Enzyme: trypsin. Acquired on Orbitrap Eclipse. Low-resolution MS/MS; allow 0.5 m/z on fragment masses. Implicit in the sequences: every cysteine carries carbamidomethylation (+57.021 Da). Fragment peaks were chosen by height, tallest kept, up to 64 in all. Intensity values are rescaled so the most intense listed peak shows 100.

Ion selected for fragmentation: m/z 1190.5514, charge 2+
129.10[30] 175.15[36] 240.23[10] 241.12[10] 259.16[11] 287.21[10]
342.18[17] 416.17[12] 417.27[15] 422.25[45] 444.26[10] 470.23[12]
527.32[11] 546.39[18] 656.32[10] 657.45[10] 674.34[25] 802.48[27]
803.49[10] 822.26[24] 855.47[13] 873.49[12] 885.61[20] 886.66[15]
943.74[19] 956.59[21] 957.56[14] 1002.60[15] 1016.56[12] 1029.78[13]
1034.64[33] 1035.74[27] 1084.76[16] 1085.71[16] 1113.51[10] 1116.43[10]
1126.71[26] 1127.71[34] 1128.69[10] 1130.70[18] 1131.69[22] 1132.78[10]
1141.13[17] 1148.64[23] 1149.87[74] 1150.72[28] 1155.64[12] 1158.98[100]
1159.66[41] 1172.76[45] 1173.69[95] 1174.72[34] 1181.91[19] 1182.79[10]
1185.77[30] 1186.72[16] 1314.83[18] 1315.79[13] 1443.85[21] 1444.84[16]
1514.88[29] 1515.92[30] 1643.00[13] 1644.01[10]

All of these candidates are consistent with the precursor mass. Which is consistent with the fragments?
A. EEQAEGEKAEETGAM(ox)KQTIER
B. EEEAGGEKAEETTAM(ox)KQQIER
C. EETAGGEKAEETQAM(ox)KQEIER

Candidate C: EETAGGEKAEETQAM(ox)KQEIER.

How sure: secure, 99%
Annotated peaks: 175.15 -> y1 | 241.12 -> b2-H2O | 259.16 -> b2 | 287.21 -> y2-NH3 | 342.18 -> b3-H2O | 417.27 -> y3 | 470.23 -> b5-H2O | 527.32 -> b6-H2O | 546.39 -> y4 | 656.32 -> b7-H2O | 657.45 -> y5-NH3 | 674.34 -> b7 or y5 | 802.48 -> y6 or b8 | 855.47 -> b9-H2O | 873.49 -> b9 | 1002.60 -> y8-H2O or b10 | 1113.51 -> b11-H2O | 1130.70 -> y9-H2O | 1131.69 -> y9-NH3 or b11 | 1148.64 -> y9 | 1181.91 -> prec-H2O²⁺